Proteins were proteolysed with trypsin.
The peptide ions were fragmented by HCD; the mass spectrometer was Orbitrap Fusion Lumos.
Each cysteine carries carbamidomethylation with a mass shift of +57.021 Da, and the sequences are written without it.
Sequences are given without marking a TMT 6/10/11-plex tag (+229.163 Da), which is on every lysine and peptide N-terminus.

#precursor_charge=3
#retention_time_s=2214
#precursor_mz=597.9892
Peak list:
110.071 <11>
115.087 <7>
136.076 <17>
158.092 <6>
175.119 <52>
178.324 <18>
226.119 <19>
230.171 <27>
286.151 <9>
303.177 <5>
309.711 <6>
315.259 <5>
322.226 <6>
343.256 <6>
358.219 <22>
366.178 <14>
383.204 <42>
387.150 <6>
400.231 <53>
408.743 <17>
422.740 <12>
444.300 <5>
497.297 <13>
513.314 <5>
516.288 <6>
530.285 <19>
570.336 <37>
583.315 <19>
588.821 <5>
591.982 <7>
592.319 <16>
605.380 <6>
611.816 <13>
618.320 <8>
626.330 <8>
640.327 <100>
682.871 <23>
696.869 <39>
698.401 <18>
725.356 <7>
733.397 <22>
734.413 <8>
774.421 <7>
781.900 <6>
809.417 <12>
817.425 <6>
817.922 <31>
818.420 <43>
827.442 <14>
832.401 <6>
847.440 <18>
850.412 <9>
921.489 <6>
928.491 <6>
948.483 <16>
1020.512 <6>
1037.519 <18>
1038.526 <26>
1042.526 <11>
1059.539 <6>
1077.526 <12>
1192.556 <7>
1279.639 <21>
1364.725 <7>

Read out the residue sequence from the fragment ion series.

From precursor m/z 597.9892 and charge 3+, the neutral mass comes to 1790.946 Da.

In the y series, reading runs from the C-terminus and begins at water plus a proton (19.018):
y1 175.119: +156.101 = R
y2 303.177: +128.058 = Q
y3 400.231: +97.054 = P
y4 513.314: +113.083 = L/I
y5 570.336: +57.022 = G
y6 733.397: +163.061 = Y
y7 847.440: +114.043 = N
y8 948.483: +101.043 = T
y9 1077.526: +129.043 = E
y10 1192.556: +115.030 = D
From the final y ion to the full peptide (MH+): 599.40 = an open gap

b series | from N-terminus | start H+ (1.007):
b1 343.256: +342.249 = L/I with the terminal +229.16
b2 444.300: +101.044 = T
b? 1279.639: +835.339 = an open gap

Given the precursor mass, the b ion at 444.300 and the y ion at 1192.556 break bonds that are 156.10 apart: R

The matched peptide reads LTRDETNYGIPQR and has a calculated mass of 1790.948 Da. The mass differences alone cannot distinguish L from I.

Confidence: 99%
Fragment assignments: {"640.327": "b9++", "400.231": "y3", "175.119": "y1", "383.204": "y3-NH3", "696.869": "b10++", "570.336": "y5", "230.171": "cleaved tag", "358.219": "b4++", "733.397": "y6", "1279.639": "b9", "226.119": "int PQ", "530.285": "b7++", "698.401": "b4-NH3", "847.440": "y7", "136.076": "imm(Y)", "592.319": "prec-NH3+++", "948.483": "y8", "827.442": "b5-NH3", "611.816": "b8++", "422.740": "b5++", "1077.526": "y9", "809.417": "b12++", "1042.526": "b7-NH3", "286.151": "y2-NH3", "591.982": "prec-H2O+++", "725.356": "y12++", "1192.556": "y10", "928.491": "b6-NH3", "158.092": "y1-NH3", "343.256": "b1", "315.259": "a1", "444.300": "b2", "513.314": "y4", "303.177": "y2"}